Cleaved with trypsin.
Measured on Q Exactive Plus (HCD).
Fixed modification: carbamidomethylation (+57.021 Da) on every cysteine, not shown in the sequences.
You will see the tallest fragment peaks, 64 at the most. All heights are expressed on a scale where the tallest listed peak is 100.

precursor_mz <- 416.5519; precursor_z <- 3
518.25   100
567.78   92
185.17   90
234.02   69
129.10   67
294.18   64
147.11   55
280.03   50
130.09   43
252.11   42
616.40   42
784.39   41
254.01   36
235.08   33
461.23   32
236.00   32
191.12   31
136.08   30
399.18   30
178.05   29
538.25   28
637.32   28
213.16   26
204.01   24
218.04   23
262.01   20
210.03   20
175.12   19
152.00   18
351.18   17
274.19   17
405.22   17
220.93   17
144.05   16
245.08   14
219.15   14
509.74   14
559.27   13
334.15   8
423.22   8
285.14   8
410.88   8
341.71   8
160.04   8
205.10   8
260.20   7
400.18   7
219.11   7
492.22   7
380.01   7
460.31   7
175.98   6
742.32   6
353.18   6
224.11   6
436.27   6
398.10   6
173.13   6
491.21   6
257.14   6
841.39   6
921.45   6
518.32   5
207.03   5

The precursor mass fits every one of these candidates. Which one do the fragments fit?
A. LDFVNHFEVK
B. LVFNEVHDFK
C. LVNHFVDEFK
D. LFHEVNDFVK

LVNHFVDEFK, listed as C. Matched b and y ion counts: 2 for A, 5 for B, 11 for C and 2 for D.

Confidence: secure, 99%
Peak assignments: y1-H2O 129.10, y1-NH3 130.09, y1 147.11, a2 185.17, b2 213.16, int NH-CO 224.11, int DE 245.08, int NH 252.11, int HF-CO 257.14, int HF 285.14, y2 294.18, int VNH 351.18, y3-H2O 405.22, p-NH3+++ 410.88, y3 423.22, y7++ 461.23, int FVDE 491.21, y8-NH3++ 509.74, y8++ 518.25, y4 538.25, y9-NH3++ 559.27, y9++ 567.78, y5 637.32, y6 784.39, y7 921.45